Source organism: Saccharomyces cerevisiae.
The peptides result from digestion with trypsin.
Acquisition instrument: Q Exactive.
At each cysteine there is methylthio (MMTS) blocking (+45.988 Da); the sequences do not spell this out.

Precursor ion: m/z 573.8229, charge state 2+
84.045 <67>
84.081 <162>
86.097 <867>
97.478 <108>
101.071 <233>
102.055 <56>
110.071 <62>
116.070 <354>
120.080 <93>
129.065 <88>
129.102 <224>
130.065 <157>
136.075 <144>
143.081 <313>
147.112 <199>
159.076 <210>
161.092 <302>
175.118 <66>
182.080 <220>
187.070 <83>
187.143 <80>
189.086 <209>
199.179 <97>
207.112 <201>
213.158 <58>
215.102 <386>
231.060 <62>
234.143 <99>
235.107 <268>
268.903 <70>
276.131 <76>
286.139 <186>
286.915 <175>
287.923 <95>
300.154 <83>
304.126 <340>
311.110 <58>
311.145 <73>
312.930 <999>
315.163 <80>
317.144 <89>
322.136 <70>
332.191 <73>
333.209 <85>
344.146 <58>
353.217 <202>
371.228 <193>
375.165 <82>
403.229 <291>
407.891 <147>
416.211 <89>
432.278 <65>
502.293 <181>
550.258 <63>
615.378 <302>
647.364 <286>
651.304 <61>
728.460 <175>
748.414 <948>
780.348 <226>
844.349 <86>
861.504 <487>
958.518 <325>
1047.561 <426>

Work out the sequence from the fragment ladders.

The precursor ion (m/z 573.8229, charge 2+) has a neutral mass of 1145.631 Da.

Here is the y series, read from the C-terminus and starting from water plus a proton (19.018):
y1 147.112: +128.094 = K
y2 234.143: +87.031 = S
y3 333.209: +99.066 = V
y4 432.278: +99.069 = V
y6 647.364: +215.086 = a gap that fits N + T, or Q + S (order open)
y7 748.414: +101.050 = T
y8 861.504: +113.090 = L/I
y10 1047.561: +186.057 = a gap that fits A + D, or E + G (order open)
Taking the last y ion from MH+ leaves 99.08 = V

b fragments, read from the N-terminus, starting with one proton (1.007):
b2 215.102: +214.095 = a gap that fits D + V (order open)
b3 286.139: +71.037 = A

Given the precursor mass, the b ion at 215.102 and the y ion at 1047.561 break bonds that are 115.02 apart: maybe D

Combined: V[115.02]ALT[215.086]VVSK. These steps give only the mass of each gap. Leu and Ile weigh the same, so both are written L.

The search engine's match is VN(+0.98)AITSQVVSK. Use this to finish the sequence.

Gap 115.02 -> N(+0.98) (115.027)
Gap 215.086 -> SQ (215.091)
Total: 1145.629 Da calculated, 1145.631 Da from the precursor.

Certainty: 99%
What each peak is:
- immonium Q-NH3, 84.045
- immonium K-NH3, 84.081
- immonium L/I, 86.097
- immonium Q, 101.071
- y(1)-H2O, 129.102
- y(1), 147.112
- b(2), 215.102
- y(2), 234.143
- b(3), 286.139
- internal N(+0.98)AI, 300.154
- internal SQV, 315.163
- internal TSQ, 317.144
- y(3), 333.209
- internal TSQV, 416.211
- y(4), 432.278
- y(6), 647.364
- y(7), 748.414
- y(8), 861.504
- y(10), 1047.561